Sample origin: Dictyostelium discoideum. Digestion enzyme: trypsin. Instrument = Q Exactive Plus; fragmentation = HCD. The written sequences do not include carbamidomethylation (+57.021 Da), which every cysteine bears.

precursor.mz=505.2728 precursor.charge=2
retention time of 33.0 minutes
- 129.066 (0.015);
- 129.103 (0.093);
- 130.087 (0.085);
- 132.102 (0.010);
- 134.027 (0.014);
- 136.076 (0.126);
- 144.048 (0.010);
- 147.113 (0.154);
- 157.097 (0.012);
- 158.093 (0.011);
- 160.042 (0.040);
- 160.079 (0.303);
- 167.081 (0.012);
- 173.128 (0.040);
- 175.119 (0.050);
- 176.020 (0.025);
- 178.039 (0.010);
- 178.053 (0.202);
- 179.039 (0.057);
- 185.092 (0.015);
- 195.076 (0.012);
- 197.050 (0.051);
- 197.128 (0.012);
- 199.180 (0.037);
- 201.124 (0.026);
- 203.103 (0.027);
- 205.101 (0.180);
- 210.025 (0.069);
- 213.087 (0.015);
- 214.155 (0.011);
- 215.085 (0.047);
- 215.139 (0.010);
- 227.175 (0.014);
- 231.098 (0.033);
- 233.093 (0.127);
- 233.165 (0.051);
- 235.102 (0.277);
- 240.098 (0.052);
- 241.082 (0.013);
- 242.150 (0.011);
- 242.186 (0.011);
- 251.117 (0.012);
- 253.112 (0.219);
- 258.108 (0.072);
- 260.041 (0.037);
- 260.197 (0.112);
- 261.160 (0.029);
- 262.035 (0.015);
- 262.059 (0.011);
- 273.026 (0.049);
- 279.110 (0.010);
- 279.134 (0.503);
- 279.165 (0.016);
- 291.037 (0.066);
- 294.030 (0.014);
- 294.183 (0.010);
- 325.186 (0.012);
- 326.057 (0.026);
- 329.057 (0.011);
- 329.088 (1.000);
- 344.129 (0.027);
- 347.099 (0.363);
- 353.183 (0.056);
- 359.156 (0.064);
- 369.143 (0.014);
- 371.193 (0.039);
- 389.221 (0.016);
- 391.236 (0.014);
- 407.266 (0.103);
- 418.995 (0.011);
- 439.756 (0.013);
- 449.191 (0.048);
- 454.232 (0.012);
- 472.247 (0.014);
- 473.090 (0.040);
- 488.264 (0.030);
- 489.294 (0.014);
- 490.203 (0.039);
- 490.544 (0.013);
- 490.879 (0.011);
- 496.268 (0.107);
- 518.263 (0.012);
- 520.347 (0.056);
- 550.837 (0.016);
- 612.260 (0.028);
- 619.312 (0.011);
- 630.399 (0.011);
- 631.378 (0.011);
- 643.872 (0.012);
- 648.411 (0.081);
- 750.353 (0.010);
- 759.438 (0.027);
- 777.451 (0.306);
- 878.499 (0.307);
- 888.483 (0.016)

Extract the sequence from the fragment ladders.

With m/z 505.2728 and charge 2+, the precursor has a neutral mass of 1008.531 Da.

y ions, from the C-terminus, starting at water plus a proton (19.018):
y1 147.113: +128.095 = K
y2 260.197: +113.084 = L/I
y3 407.266: +147.069 = F
y4 520.347: +113.081 = L/I
y5 648.411: +128.064 = Q
y6 777.451: +129.040 = E
y7 878.499: +101.048 = T
Delta mass, final y ion to intact peptide (MH+): 131.04 = M

b ladder from the N-terminus, baseline proton = 1.007:
b2 233.093: +232.086 = a gap consistent with M + T
b4 490.203: +257.110 = a gap consistent with A + W, or E + Q
b6 750.353: +260.150 = a gap consistent with F + L/I
MH+ - H2O - last b ion: 241.17 = a gap consistent with K + L/I

The peptide that matches is MTEQLFLK, with a calculated mass of 1008.531 Da. The ladders do not distinguish L from I.

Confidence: 0.99
Fragment matches:
ion	m/z
y7	878.499
y6	777.451
a2	205.101
y1	147.113
b2	233.093
y2	260.197
precursor-H2O++	496.268
y3	407.266
y1-H2O	129.103
y1-NH3	130.087
y5	648.411
internal TEQ	359.156
y4	520.347
internal EQL-H2O	353.183
b2-H2O	215.085
b4	490.203
internal EQL	371.193
b3-H2O	344.129
y6-H2O	759.438
internal QLF	389.221
y7++	439.756
internal EQLF	518.263
y5-NH3	631.378
y2-H2O	242.186
b6	750.353